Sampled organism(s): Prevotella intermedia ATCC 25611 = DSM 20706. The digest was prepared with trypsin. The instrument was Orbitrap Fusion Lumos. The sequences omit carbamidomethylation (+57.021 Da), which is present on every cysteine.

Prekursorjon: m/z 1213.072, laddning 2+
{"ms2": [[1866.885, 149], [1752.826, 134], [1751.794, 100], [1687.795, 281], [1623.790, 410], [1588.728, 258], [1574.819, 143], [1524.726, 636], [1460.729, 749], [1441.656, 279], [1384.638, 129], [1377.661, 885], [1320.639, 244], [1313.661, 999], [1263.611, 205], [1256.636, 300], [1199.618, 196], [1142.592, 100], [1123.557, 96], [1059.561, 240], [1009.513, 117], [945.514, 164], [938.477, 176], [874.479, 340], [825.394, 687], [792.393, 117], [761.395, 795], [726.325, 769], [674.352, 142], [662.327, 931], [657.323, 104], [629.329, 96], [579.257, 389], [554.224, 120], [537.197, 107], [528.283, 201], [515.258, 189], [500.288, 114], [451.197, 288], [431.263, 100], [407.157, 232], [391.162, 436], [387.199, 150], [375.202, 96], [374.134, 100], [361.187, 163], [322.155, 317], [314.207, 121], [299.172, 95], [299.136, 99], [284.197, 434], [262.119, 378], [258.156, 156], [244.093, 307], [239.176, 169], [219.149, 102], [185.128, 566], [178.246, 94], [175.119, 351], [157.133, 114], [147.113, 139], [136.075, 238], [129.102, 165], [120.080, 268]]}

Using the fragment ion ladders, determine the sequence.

In neutral form, the 2+ precursor at m/z 1213.072 has a mass of 2424.129 Da.

y series, read from the C-terminus, beginning at water plus a proton (19.018):
y1 175.119: +156.101 = R
y2 322.155: +147.036 = M(+15.99)
y3 451.197: +129.042 = E
y4 579.257: +128.060 = Q
y5 726.325: +147.068 = F
y6 825.394: +99.069 = V
y7 938.477: +113.083 = L/I
y8 1009.513: +71.036 = A
y9 1123.557: +114.044 = N
y ion 1384.638: +261.081 = a gap (could be C(+57.02) + T, or M(+15.99) + N, in either order)
y ion 1441.656: +57.018 = G
y ion 1588.728: +147.072 = F
y ion 1751.794: +163.066 = Y
Subtract the last y ion from the whole peptide (MH+): 673.34 = unidentified residues

The b ladder begins at 1.007 (a proton) and is read from the N-terminus:
b2 185.128: +184.121 = a gap (could be A + L/I, in either order)
b3 284.197: +99.069 = V
b4 431.263: +147.066 = F
b6 674.352: +243.089 = a gap (could be D + Q, or E + N, or G + W, in either order)

Partial sequence: {184.121}VF{243.089}YFG{261.081}NALVFQEM[Oxidation]R. Leu and Ile weigh the same, so both are written L.

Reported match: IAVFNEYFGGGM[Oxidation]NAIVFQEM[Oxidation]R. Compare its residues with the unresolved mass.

IA weighs 184.121, for the gap of 184.121.
NE weighs 243.086, for the gap of 243.089.
GGM[Oxidation] weighs 261.078, for the gap of 261.081.
Total: 2424.124 Da calculated, 2424.129 Da from the precursor.

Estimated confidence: 99%
Peak annotations:
  175.119 y1
  322.155 y2
  451.197 y3
  579.257 y4
  726.325 y5
  825.394 y6
  938.477 y7
  1009.513 y8
  1123.557 y9
  1384.638 y12
  1441.656 y13
  1588.728 y14
  1751.794 y15
  185.128 b2
  284.197 b3
  431.263 b4
  674.352 b6
  258.156 y2-CH4SO
  387.199 y3-CH4SO
  515.258 y4-CH4SO
  662.327 y5-CH4SO
  761.395 y6-CH4SO
  874.479 y7-CH4SO
  945.514 y8-CH4SO
  1059.561 y9-CH4SO
  1263.611 y11-CH4SO
  1320.639 y12-CH4SO
  1377.661 y13-CH4SO
  1524.726 y14-CH4SO
  1687.795 y15-CH4SO
  528.283 b5-NH3
  657.323 b6-NH3
  157.133 a2
  262.119 internal-FGG
  299.172 internal-NAI
  361.187 internal-VFN
  375.202 internal-VFQ
  391.162 internal-FNE
  407.157 internal-NEY
  554.224 internal-FNEY
  120.080 imm F
  136.075 imm Y